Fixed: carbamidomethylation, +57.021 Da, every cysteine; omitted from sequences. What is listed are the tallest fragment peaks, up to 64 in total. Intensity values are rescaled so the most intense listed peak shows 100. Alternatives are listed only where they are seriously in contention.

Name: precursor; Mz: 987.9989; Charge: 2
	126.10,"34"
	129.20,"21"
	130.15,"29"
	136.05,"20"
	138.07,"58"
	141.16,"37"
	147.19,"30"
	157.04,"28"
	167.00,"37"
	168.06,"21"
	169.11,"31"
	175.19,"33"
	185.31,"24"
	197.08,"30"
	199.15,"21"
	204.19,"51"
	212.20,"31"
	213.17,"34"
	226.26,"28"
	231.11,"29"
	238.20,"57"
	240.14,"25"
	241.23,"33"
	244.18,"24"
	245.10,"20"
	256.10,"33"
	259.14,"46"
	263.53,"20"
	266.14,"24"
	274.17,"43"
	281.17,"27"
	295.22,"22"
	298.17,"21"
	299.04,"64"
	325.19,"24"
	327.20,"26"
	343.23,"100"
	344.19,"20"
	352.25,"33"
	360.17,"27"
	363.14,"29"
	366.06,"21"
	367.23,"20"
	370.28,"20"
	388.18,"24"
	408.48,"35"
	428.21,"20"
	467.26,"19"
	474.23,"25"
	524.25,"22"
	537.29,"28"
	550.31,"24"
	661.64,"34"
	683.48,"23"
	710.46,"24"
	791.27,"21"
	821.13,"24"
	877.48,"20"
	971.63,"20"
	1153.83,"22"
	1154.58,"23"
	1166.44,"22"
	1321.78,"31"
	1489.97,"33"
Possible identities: no peptide assigned

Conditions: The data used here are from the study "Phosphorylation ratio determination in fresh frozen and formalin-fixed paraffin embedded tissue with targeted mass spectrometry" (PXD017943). The sample material stems from Homo sapiens. Sample details: material: fresh frozen brain tissue; clinical group: normal brain. Spectrometer: Orbitrap Fusion Lumos. Expect fragment mass errors of up to 0.5 m/z.